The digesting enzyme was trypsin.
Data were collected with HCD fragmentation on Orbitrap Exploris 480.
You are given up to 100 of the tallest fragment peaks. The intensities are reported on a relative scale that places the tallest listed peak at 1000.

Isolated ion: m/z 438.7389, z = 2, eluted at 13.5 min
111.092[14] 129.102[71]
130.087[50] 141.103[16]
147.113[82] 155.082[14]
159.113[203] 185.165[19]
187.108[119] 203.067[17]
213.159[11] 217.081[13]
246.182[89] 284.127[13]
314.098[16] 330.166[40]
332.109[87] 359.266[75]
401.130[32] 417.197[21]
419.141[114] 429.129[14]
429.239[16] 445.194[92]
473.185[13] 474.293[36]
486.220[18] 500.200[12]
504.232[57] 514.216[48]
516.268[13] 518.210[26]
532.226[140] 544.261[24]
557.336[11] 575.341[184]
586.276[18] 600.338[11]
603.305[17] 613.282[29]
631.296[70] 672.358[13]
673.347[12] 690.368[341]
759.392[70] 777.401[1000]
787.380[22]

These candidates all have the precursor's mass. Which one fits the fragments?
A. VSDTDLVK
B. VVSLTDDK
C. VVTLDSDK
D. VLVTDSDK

Answer A: VSDTDLVK. Matched b and y ion counts: 10 for A, 2 for B, 2 for C and 3 for D.

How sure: 0.99
Peak annotations: y(7) 777.401; y(6) 690.368; a(2) 159.113; y(5) 575.341; b(2) 187.108; int(SDTD) 419.141; int(DTDL) 445.194; y(2) 246.182; int(DTD) 332.109; y(1) 147.113; y(3) 359.266; y(1)-H2O 129.102; y(7)-H2O 759.392; b(6) 631.296; y(1)-NH3 130.087; int(TDL) 330.166; y(4) 474.293; b(6)-H2O 613.282; b(5) 518.210; int(LV-CO) 185.165; int(SD) 203.067; int(DTD-H2O) 314.098; int(TDLV) 429.239; int(DT) 217.081; b(3)-H2O 284.127; y(6)-H2O 672.358; b(5)-H2O 500.200; y(6)-NH3 673.347; y(5)-H2O 557.336; int(LV) 213.159